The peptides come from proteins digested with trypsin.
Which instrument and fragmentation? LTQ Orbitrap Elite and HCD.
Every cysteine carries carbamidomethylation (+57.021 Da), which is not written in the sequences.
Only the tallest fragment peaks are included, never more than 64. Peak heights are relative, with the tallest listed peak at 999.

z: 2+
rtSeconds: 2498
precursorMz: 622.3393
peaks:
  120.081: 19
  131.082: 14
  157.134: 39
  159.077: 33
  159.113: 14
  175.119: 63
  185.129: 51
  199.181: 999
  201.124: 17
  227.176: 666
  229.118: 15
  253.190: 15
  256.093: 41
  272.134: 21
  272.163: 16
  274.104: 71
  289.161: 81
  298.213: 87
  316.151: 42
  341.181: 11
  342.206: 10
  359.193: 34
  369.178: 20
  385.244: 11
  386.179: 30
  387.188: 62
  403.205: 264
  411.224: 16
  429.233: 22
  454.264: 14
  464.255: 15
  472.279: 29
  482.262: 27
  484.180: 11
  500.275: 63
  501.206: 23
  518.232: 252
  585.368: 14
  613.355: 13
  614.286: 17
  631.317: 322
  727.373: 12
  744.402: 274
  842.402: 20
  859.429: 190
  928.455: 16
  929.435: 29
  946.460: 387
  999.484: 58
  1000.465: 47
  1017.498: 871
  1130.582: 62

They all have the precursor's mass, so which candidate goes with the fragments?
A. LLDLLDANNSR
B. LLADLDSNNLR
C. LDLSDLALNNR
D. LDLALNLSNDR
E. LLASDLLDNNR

LLASDLLDNNR (E). Totals of matched b and y ions: 5 for A, 6 for B, 7 for C, 4 for D and 15 for E.

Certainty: 0.99
What each peak is: int. AS-CO 131.08; int. LA-CO 157.13; int. AS 159.08; y1 175.12; int. LA 185.13; a2 199.18; int. DL-CO 201.12; b2 227.18; int. DL 229.12; int. ASD-H2O 256.09; y2-NH3 272.13; int. LAS 272.16; int. ASD 274.10; y2 289.16; b3 298.21; int. SDL 316.15; int. DLL 342.21; b4 385.24; y3-NH3 386.18; int. LASD 387.19; y3 403.21; int. SDLL 429.23; a5 472.28; b5-H2O 482.26; b5 500.28; y4-NH3 501.21; y4 518.23; b6 613.36; y5-NH3 614.29; y5 631.32; y6-NH3 727.37; y6 744.40; y7-NH3 842.40; y7 859.43; y8-H2O 928.46; y8-NH3 929.44; y8 946.46; y9-H2O 999.48; y9-NH3 1000.47; y9 1017.50; y10 1130.58